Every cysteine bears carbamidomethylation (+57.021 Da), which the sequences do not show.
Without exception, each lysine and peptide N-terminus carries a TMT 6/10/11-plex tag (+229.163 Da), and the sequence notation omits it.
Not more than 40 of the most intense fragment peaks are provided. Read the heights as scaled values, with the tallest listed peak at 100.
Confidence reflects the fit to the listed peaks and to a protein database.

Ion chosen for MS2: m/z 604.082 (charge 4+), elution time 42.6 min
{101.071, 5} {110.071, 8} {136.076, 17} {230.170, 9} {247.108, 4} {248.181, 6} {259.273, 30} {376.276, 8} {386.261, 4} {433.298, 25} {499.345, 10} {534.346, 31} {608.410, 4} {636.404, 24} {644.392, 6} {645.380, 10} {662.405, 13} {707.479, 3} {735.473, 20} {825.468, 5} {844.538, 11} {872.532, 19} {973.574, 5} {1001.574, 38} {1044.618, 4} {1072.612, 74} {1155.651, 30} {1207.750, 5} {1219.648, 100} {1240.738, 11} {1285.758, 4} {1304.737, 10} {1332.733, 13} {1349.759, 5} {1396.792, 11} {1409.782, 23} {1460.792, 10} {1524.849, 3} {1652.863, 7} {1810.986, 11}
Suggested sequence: GVLHVHEAM[+15.9949]IQQYQTGK
Estimated confidence: 99%
Calculated monoisotopic mass: 2412.2989 Da
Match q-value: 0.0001
Explained peaks: 376.276 (y(1)+); 433.298 (y(2)+); 534.346 (y(3)+); 662.405 (y(4)+); 825.468 (y(5)+); 386.261 (b(2)+); 499.345 (b(3)+); 636.404 (b(4)+); 735.473 (b(5)+); 872.532 (b(6)+); 1001.574 (b(7)+); 1072.612 (b(8)+); 1219.648 (b(9)+); 1332.733 (b(10)+); 1460.792 (b(11)+); 644.392 (y(4)-H2O+); 645.380 (y(4)-NH3+); 1155.651 (b(9)-CH4SO+); 1396.792 (b(11)-CH4SO+); 1524.849 (b(12)-CH4SO+); 608.410 (a(4)+); 707.479 (a(5)+); 844.538 (a(6)+); 973.574 (a(7)+); 1044.618 (a(8)+); 1304.737 (a(10)+); 101.071 (Q immonium); 110.071 (H immonium); 136.076 (Y immonium); 230.170 (whole tag)

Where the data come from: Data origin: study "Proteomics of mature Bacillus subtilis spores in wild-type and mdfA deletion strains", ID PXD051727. Sample organism: Bacillus subtilis PY79. Sample conditions: strain: PY79; material: mature spores; extract: high pH reversed-phase peptide fraction; fraction: 5. Digestion: trypsin. Instrument = Orbitrap Fusion.